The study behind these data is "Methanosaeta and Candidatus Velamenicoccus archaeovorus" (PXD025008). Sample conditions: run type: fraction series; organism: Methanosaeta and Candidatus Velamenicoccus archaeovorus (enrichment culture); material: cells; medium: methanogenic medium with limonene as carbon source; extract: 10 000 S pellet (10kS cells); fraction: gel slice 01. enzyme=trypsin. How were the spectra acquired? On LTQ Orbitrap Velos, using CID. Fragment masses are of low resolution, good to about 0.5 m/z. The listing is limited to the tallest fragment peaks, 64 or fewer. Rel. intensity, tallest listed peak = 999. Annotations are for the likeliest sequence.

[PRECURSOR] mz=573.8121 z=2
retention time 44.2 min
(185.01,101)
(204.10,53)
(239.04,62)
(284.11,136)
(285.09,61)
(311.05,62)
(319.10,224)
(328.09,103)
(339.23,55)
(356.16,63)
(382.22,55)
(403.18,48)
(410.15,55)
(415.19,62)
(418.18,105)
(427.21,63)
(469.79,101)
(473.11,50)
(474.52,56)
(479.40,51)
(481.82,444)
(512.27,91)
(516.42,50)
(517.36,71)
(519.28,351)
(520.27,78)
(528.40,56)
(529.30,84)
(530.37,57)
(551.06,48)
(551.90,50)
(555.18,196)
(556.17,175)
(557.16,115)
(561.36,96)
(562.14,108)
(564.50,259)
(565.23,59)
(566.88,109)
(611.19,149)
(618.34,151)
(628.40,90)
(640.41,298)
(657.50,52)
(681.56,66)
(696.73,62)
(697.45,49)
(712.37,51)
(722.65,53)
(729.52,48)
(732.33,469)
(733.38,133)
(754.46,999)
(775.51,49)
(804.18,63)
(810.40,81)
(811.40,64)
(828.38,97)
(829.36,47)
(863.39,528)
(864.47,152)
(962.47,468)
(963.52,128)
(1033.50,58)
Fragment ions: y2 +GK 204.10; y3 +N[Deamidated] 319.10; y4 +V 418.18; y5 +T 519.28; y6 +V 618.34; y7 +N 732.33; y8 +M 863.39; y9 +V 962.47; y9^2 481.82; y10 +A 1033.50; y10^2 517.36; b2 +LA 185.01; b3 +V 284.11; b4 +M 415.19; b5 +N 529.30; b6 +V 628.40; b8 +TV 828.38; b5-NH3 512.27; b6-NH3 611.19; b7-NH3 712.37; b8-H2O 810.40; y5 iso1 520.27; y7 iso1 733.38; b8 iso1 829.36; y8 iso1 864.47; y9 iso1 963.52
Match: LAVMNVTVN[Deamidated]GK
Confidence: 98%
Modified residues: deamidation on N9 | Formula: C49H87N13O16S | Theoretical neutral mass: 1145.6114 Da | Error: -1.6 ppm | Cleavages seen: 9 of 10 | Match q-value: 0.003 | Measured neutral mass: 1145.610 Da | Residues whose order the peaks leave open: G10-K11